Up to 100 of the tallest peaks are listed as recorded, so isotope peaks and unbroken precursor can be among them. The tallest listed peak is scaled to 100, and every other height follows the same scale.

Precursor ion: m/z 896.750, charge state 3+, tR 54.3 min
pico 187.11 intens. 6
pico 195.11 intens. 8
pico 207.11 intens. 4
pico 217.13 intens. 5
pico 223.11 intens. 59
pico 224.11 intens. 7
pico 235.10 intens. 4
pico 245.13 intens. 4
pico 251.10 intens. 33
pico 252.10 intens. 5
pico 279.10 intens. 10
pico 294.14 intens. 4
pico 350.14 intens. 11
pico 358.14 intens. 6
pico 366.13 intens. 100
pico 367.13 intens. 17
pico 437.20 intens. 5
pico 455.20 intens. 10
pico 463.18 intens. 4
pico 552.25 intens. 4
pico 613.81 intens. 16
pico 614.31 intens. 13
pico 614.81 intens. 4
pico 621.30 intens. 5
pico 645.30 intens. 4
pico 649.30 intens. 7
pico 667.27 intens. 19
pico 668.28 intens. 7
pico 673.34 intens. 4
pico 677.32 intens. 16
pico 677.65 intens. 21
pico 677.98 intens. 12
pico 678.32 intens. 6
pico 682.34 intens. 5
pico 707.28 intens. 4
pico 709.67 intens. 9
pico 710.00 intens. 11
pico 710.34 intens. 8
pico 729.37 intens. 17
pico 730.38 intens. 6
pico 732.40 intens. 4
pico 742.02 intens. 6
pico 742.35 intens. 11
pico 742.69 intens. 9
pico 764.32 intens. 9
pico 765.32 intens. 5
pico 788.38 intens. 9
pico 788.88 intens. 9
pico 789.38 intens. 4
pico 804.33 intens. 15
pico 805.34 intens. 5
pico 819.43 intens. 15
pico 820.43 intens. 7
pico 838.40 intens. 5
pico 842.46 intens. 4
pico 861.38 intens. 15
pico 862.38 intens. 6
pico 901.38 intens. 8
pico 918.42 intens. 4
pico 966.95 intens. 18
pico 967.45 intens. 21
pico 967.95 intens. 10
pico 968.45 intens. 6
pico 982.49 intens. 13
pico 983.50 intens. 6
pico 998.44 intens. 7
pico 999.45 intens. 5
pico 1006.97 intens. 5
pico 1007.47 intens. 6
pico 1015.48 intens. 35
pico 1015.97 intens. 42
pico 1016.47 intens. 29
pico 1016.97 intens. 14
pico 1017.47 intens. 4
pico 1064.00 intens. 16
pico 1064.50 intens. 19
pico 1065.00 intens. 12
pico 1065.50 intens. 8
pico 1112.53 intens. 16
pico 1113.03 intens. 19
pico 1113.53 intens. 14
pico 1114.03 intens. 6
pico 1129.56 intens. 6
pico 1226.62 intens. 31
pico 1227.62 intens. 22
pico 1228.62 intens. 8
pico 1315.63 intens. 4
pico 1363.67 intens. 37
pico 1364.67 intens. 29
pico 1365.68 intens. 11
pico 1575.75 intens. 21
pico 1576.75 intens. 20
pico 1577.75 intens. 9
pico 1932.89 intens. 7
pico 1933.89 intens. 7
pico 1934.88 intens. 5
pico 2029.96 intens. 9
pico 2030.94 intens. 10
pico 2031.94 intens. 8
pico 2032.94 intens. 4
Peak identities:
* 366.13 = b3
* 223.11 = a2
* 1015.97 = y17^2+ isotope
* 1363.67 = y11
* 1015.48 = y17^2+
* 251.10 = b2
* 1226.62 = y10
* 1016.47 = y17^2+ 2nd isotope
* 1364.67 = y11 isotope
* 1227.62 = y10 isotope
* 1575.75 = y13
* 967.45 = y16^2+ isotope
* 1576.75 = y13 isotope
* 1064.50 = y18^2+ isotope
* 1113.03 = y19^2+ isotope
* 667.27 = int PPMEPD
* 966.95 = y16^2+
* 367.13 = b3 isotope
* 613.81 = y10^2+
* 1112.53 = y19^2+
* 1064.00 = y18^2+
* 819.43 = y7
* 1016.97 = y17^2+ 3rd isotope
* 1113.53 = y19^2+ 2nd isotope
* 982.49 = y8
* 614.31 = y10^2+ isotope
* 1065.00 = y18^2+ 2nd isotope
* 1365.68 = y11 2nd isotope
* 279.10 = int YD
* 967.95 = y16^2+ 2nd isotope
* 2030.94 = y17 isotope
* 455.20 = int PPME
* 2029.96 = y17
* 1577.75 = y13 2nd isotope
* 788.88 = y13^2+ isotope
* 788.38 = y13^2+
* 195.11 = int PP
* 1228.62 = y10 2nd isotope
* 2031.94 = y17 2nd isotope
* 1065.50 = y18^2+ 3rd isotope
* 649.30 = int PPPPME
* 1933.89 = y16 isotope
* 820.43 = y7 isotope
* 668.28 = int PPMEPD isotope
* 224.11 = a2 isotope
* 1932.89 = y16
* 358.14 = int PME
* 1114.03 = y19^2+ 3rd isotope
* 1129.56 = y9
* 983.50 = y8 isotope
* 968.45 = y16^2+ 3rd isotope
* 682.34 = y11^2+
* 217.13 = int PF-CO
* 252.10 = b2 isotope
* 1934.88 = y16 2nd isotope
* 245.13 = int PF
* 707.28 = int PMEPDH
* 918.42 = y15^2+
* 732.40 = y6
* 789.38 = y13^2+ 2nd isotope
* 673.34 = y11-H2O^2+
* 552.25 = int PPPME
* 614.81 = y10^2+ 2nd isotope
* 2032.94 = y17 3rd isotope
Potential peptides:
  SYDVPPPPMEPDHPFYSNISKDR (99%)
Modified residues: none; Calculated mass: 2687.2326 Da; Explained intensity: 77%; Cleavages seen: 14 of 22; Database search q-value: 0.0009; Observed mass: 2687.228 Da; Order taken from the database: S1-Y2, M9-E10, P11-D12, N18-R23

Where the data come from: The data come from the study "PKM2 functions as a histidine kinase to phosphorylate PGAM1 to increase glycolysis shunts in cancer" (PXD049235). Sample source (organism): Homo sapiens. The study asks how PGAM1 activity is upregulated in tumour cells and shows that PKM2 acts as a histidine kinase that phosphorylates PGAM1 at H11, which requires prior Src-mediated Y119 phosphorylation. Protein digestion was performed with trypsin. Acquisition: HCD on Q Exactive HF.